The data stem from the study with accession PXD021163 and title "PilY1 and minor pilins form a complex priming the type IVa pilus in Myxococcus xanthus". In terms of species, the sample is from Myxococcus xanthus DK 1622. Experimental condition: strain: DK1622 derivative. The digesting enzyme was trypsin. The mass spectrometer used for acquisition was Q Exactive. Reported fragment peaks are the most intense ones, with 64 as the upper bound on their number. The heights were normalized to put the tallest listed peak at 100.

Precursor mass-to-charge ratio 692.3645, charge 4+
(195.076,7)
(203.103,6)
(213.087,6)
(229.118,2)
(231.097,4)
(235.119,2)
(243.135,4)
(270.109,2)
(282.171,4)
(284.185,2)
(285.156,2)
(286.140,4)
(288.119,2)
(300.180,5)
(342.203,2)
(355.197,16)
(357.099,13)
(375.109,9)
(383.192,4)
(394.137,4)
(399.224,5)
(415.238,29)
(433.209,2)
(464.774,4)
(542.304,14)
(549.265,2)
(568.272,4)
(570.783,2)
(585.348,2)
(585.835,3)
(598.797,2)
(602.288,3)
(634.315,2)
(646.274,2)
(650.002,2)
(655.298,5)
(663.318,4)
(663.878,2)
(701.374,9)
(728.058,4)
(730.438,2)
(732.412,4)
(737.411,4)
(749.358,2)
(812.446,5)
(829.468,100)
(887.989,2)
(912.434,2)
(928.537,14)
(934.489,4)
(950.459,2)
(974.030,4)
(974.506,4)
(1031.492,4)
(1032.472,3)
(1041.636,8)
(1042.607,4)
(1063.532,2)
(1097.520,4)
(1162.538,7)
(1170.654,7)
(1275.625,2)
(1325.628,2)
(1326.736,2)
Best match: ETGINAPHTAGMLFGVELVPFNRPAK (very strong, 99%)
PTMs: none
Calculated mass: 2765.4323 Da
Explained intensity: 63%
Observed mass: 2765.429 Da
Peak labels:
203.103  a2
213.087  b2-H2O
229.118  VE internal
231.097  b2
235.119  PH internal
243.135  EL internal
270.109  b3-H2O
285.156  GIN internal
286.140  GVE internal
288.119  b3
342.203  VEL internal
383.192  b4-H2O
399.224  GVEL internal
415.238  y7 2+
433.209  FGVE internal
464.774  y8 2+
568.272  b6-H2O
585.348  y5
585.835  y10 2+
663.878  y12 2+
732.412  y6
737.411  y13 2+
749.358  b15 2+
812.446  y7-NH3
829.468  y7
887.989  y16 2+
928.537  y8
974.030  y18 2+
1031.492  b11-H2O
1032.472  b11-NH3
1162.538  b12-H2O
1170.654  y10
1275.625  b13-H2O
1326.736  y12